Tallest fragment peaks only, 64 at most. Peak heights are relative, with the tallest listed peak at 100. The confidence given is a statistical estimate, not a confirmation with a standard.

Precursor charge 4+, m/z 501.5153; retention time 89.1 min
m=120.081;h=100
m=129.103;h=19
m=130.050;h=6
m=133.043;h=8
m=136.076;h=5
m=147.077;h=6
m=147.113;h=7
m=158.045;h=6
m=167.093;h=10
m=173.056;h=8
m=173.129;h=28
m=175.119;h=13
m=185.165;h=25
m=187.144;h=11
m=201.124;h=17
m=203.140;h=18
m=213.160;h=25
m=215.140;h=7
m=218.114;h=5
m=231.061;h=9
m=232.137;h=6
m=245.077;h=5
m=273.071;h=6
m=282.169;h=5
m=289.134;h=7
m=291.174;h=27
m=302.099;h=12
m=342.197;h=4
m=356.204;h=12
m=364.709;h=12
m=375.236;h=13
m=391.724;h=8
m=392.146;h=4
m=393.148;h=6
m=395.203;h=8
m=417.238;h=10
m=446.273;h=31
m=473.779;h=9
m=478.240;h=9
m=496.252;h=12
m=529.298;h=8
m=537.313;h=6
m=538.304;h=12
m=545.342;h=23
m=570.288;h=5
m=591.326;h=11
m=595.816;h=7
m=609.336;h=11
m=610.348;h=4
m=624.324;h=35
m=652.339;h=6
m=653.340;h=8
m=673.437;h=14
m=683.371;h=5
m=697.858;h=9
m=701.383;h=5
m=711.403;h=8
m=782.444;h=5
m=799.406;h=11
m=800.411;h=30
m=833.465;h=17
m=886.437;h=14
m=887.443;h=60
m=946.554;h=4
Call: SLH(cam)TLFGDELC(cam)KVASLR
Confidence in the match: toss-up, 50%
Next best: (cam)-SLHTLFGDELC(cam)KVASLR, long shot, 35%
The doubt is over which residue is modified.
From protein: Albumin (ALB, P02769)
Position in protein: 89-105
Species: Bos taurus
Measured neutral mass: 2002.032 Da
Identified fragments, taking the likeliest candidate:
ion	m/z
imm. F	120.081
imm. C(cam)	133.043
internal GD	173.056
a2	173.129
y1	175.119
internal TL-CO	187.144
b2	201.124
internal TL	215.140
internal DE	245.077
internal C(cam)K	289.134
internal GDE	302.099
y3	375.236
b3	395.203
y7^2	417.238
y4	446.273
y8^2	473.779
b4-H2O	478.240
b4	496.252
y9-H2O^2	529.298
y9^2	538.304
y5	545.342
b5-H2O	591.326
y10^2	595.816
b5	609.336
y11^2	624.324
y6	673.437
y12^2	697.858
y7	833.465
y8	946.554

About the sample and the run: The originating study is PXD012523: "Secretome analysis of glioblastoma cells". Sample: Homo sapiens. Sample conditions: strain: LN308 glioblastoma cell line; material: conditioned medium (secretome); medium: serum-free DMEM; extract: ethanol-precipitated proteins, tryptic digest. Peptides were produced with trypsin as the protease. For these measurements the instrument was Q Exactive and fragmentation was done by HCD.